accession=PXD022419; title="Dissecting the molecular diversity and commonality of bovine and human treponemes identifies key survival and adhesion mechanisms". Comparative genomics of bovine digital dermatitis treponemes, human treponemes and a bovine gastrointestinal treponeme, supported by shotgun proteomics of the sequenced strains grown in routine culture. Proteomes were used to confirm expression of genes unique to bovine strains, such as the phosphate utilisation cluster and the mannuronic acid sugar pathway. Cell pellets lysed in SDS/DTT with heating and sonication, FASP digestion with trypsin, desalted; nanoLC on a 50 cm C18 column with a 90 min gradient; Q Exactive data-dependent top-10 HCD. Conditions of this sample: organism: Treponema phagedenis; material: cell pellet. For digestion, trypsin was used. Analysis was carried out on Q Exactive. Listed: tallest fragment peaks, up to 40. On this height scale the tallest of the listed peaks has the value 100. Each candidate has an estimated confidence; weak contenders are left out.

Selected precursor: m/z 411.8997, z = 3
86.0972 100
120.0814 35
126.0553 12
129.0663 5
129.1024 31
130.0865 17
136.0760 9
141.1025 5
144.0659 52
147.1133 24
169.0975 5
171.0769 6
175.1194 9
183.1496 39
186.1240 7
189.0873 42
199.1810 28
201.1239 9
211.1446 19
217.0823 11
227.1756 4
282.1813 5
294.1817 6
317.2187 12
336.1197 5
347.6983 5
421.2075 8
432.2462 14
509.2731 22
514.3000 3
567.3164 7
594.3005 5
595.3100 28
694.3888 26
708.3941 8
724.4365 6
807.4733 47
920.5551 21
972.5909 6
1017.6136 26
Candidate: DTPLIK[Carbamidomethyl]GSAFK
Conf.: long shot, 35%
Alternatives: DTPIIK[Carbamidomethyl]GSAFK [long shot, 35%]
Observed mass: 1232.677 Da
Peak assignments, assuming the first: L/I immonium at 86.10 | F immonium at 120.08 | y1-H2O at 129.10 | y1-NH3 at 130.09 | y1 at 147.11 | internal PL-CO at 183.15 | a2 at 189.09 | internal LI-CO at 199.18 | internal PL at 211.14 | b2 at 217.08 | internal LI at 227.18 | y2 at 294.18 | y6++ at 347.70 | y5 at 509.27 | y6 at 694.39 | b6-NH3 at 708.39 | y7 at 807.47 | y8 at 920.56 | y9 at 1017.61